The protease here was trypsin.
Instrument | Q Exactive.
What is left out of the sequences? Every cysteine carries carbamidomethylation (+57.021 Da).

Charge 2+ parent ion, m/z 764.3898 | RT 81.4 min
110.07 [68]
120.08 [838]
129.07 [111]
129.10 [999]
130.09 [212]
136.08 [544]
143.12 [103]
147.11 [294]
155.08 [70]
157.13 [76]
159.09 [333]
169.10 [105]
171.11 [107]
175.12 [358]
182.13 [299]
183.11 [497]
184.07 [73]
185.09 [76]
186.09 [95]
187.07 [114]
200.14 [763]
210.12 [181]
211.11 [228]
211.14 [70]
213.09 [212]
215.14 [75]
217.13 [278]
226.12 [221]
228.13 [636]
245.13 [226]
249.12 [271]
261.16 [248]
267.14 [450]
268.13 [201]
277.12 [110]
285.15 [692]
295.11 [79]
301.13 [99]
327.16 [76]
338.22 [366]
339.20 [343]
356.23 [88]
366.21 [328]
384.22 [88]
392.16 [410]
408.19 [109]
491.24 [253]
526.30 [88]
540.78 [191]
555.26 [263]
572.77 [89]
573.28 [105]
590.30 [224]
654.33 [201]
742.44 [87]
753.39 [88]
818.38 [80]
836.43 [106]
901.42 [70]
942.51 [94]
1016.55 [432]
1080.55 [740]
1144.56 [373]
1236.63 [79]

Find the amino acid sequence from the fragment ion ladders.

Precursor m/z = 764.3898, charge = 2+, neutral mass = 1526.765 Da.

y ladder from the C-terminus, baseline water + proton = 19.018:
y1 147.11: +128.09 = K
y2 261.16: +114.05 = N
y3 408.19: +147.03 = M(+15.99)
y4 555.26: +147.07 = F
y5 654.33: +99.07 = V
y6 753.39: +99.06 = V
y 1144.56: +391.17 = unidentified residues
MH+ exceeds the last y ion by 383.21, corresponding to unidentified residues

We read the b series from the N-terminus, starting from a proton (1.007):
b2 228.13: +227.12 = a gap, perhaps A + R, or L/I + N, or Q + V
b3 285.15: +57.02 = G
b4 384.22: +99.07 = V

So far the sequence reads (227.12 Da)GV(391.17 Da)VVFM[+15.9949]NK, with masses in place of the unread parts.

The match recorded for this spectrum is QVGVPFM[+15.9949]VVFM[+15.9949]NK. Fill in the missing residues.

QV weighs 227.127, for the gap of 227.12.
PFM[+15.9949] weighs 391.157, for the gap of 391.17.
Whole peptide: calculated 1526.763 Da, measured 1526.765.

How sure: 99%
Labelled peaks: 120.08 -> Imm-F | 129.10 -> y1-18 | 130.09 -> y1-17 | 147.11 -> y1 | 200.14 -> a2 | 210.12 -> b2-18 | 211.11 -> b2-17 | 228.13 -> b2 | 261.16 -> y2 | 267.14 -> b3-18 | 268.13 -> b3-17 | 285.15 -> b3 | 356.23 -> a4 | 366.21 -> b4-18 | 384.22 -> b4 | 392.16 -> int. PFM[+15.9949] | 408.19 -> y3 | 555.26 -> y4 | 590.30 -> int. PFM[+15.9949]VV | 654.33 -> y5 | 753.39 -> y6 | 836.43 -> y7-64 | 1080.55 -> y9-64 | 1144.56 -> y9